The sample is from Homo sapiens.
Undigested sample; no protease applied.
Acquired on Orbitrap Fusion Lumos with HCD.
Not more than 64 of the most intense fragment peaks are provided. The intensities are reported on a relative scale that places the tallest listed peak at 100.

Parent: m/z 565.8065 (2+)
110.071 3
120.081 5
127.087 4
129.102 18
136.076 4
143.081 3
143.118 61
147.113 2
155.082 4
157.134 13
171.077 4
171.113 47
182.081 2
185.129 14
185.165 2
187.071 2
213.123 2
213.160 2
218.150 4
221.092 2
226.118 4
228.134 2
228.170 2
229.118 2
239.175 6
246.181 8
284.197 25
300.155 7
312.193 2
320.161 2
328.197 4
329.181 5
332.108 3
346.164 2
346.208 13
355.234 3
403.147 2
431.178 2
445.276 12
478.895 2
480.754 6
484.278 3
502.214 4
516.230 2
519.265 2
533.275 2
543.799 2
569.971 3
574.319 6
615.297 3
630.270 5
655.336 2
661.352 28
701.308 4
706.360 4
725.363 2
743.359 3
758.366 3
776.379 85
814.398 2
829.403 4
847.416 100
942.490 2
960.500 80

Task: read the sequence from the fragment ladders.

Neutral precursor mass: 1129.598 Da, from m/z 565.8065 at charge 2+.

y series, C-terminal residue first, counted from water plus a proton (19.018):
y1 147.113: +128.095 = K
y2 218.150: +71.037 = A
y3 346.208: +128.058 = Q
y4 445.276: +99.068 = V
y5 574.319: +129.043 = E
y6 661.352: +87.033 = S
y7 776.379: +115.027 = D
y8 847.416: +71.037 = A
y9 960.500: +113.084 = L/I
From the final y ion to the whole peptide (MH+): 170.11 = possibly A + V, or G + L/I (order not shown)

Reading the b ions from the N-terminus, with a proton (1.007) as the start:
b2 171.113: +170.106 = possibly A + V, or G + L/I (order not shown)
b3 284.197: +113.084 = L/I
b4 355.234: +71.037 = A

That gives {170.106}LADSEVQAK; these steps do not settle the rest. Read L as L or I.

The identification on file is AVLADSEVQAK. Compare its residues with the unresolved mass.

170.106 = AV (calculated 170.106)
Total: 1129.598 Da calculated, 1129.598 Da from the precursor.

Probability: 99%
Explained peaks:
129.102 y1-18
143.118 a2
147.113 y1
157.134 int LA-28
171.113 b2
185.129 int LA
185.165 int VL-28
187.071 int AD
213.160 int VL
218.150 y2
228.134 int VQ
229.118 int EV
284.197 b3
300.155 int LAD
328.197 y3-18
329.181 y3-17
332.108 int DSE
346.208 y3
355.234 b4
403.147 int ADSE
431.178 int DSEV
445.276 y4
480.754 y9^2
574.319 y5
661.352 y6
758.366 y7-18
776.379 y7
829.403 y8-18
847.416 y8
942.490 y9-18
960.500 y9